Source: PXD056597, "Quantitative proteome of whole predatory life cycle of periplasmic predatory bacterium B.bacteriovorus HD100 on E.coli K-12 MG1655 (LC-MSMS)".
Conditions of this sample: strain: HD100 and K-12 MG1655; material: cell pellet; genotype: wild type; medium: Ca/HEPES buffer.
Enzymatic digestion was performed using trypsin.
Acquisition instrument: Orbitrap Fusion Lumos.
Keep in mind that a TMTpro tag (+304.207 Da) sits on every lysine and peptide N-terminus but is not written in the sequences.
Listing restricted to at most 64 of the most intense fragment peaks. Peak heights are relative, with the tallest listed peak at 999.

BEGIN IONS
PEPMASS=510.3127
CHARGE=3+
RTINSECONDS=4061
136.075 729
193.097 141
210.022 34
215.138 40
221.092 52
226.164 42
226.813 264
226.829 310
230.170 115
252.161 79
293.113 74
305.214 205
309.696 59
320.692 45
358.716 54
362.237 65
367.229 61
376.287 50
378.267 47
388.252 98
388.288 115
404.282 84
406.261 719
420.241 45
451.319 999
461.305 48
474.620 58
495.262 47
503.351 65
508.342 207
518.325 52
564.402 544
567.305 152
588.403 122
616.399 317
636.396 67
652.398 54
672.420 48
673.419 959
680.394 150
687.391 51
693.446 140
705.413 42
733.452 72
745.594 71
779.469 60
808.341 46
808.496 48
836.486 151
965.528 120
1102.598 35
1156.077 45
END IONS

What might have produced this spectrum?
* TPLGYELK (very high)

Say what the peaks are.
- 451.32: y1
- 226.16: y1++
- 564.40: y2
- 693.45: y3
- 406.26: b1
- 616.40: b3
- 673.42: b4
- 836.49: b5
- 965.53: b6
- 420.24: y4-NH3++
- 378.27: a1
- 588.40: a3
- 193.10: internal GY-CO
- 221.09: internal GY
- 293.11: internal YE
- 136.08: immonium Y
- 305.21: whole tag

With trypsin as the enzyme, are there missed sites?
No missed sites.